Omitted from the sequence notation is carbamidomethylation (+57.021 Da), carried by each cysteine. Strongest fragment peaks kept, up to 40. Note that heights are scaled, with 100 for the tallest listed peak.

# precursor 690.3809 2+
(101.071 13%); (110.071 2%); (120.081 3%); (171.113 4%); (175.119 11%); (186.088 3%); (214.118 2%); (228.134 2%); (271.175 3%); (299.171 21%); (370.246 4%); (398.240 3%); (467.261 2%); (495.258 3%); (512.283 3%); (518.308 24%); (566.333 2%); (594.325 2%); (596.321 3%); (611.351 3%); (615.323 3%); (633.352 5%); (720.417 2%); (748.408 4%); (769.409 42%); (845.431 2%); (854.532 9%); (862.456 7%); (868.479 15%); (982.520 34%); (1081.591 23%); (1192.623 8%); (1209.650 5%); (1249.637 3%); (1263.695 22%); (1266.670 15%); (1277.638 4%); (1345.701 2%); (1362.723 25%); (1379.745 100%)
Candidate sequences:
  LGQVNVHNPFVR - confident, 99%
Modified residues: none
Elemental formula: C62H98N20O16
Calculated mass: 1378.7470 Da
Precursor error: +0.2 ppm
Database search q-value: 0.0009
Source protein: Vitellogenin (NEMVEDRAFT_v1g205229, A7S177)
Cleavage: one end was not made by the enzyme
Residues whose order the peaks leave open: P9-V11
Identified fragments:
101.07: imm. Q
110.07: imm. H
120.08: imm. F
171.11: b2
175.12: y1
186.09: int. GQ
214.12: int. VN
228.13: int. QV
271.18: a3
299.17: b3
370.25: a4
398.24: b4
495.26: b5-NH3
512.28: b5
518.31: y4
594.33: b6-NH3
611.35: b6
615.32: y5-NH3
720.42: a7
748.41: b7
769.41: y6
845.43: b8-NH3
862.46: b8
868.48: y7
982.52: y8
1081.59: y9
1192.62: y10-NH3
1209.65: y10
1249.64: y11-NH3
1266.67: y11

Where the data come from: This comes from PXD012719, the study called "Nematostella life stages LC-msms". This one is from Nematostella vectensis. Enzymatic digestion was performed using trypsin. Acquisition instrument: Q Exactive. The software merged each recognised isotope cluster into one peak at charge 1.